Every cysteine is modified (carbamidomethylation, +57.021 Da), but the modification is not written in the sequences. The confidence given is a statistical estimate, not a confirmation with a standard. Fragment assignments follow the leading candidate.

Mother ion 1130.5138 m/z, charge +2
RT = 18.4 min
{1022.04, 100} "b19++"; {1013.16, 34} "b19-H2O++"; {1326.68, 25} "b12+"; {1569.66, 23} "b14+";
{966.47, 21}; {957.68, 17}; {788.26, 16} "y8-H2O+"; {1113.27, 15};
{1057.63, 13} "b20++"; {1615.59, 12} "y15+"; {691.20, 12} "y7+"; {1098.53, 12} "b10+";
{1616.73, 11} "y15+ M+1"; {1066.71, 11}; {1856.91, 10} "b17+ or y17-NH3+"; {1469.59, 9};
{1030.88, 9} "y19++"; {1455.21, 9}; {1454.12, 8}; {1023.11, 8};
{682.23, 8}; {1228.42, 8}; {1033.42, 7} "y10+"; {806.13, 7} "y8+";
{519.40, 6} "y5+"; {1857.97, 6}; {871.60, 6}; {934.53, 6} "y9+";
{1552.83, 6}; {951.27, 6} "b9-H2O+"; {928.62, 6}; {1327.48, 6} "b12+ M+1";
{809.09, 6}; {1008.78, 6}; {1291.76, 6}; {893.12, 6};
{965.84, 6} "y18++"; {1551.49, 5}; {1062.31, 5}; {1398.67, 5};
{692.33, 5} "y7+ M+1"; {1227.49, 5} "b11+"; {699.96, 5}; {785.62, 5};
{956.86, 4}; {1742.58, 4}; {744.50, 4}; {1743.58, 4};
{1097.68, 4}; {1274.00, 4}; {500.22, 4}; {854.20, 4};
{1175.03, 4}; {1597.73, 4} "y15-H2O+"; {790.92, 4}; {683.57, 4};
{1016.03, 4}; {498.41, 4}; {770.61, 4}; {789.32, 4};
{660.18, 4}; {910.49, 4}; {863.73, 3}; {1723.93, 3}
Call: AEEGEEPKVEEVKDGDDADAK
Assignment confidence: 0.99
Chemical formula: C92H146N24O42
Mass error: +4.6 ppm
Intensity explained: 56%
Cleavages seen: 11 of 20
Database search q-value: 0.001
Protein match: Heat shock protein 83 (Tb10.26.1080, Q389P1)
Protein positions: 228-248
Taxon: Trypanosoma brucei
Measured neutral mass: 2259.013 Da
Stretches of unproven order: A1-E2, G4-E6, P7-E10, G15-D16, D17-D19

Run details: This sample is of Trypanosoma brucei origin. Conditions of this sample: material: cell lysate; treatment: affinity pull-down with TbUMSBP2 bait; extract: high-salt eluate, SDS-PAGE gel band, tryptic digest. Enzyme used for proteolysis: trypsin. Instrument = LTQ Orbitrap; fragmentation = CID. Fragment m/z values are accurate only to about 0.5.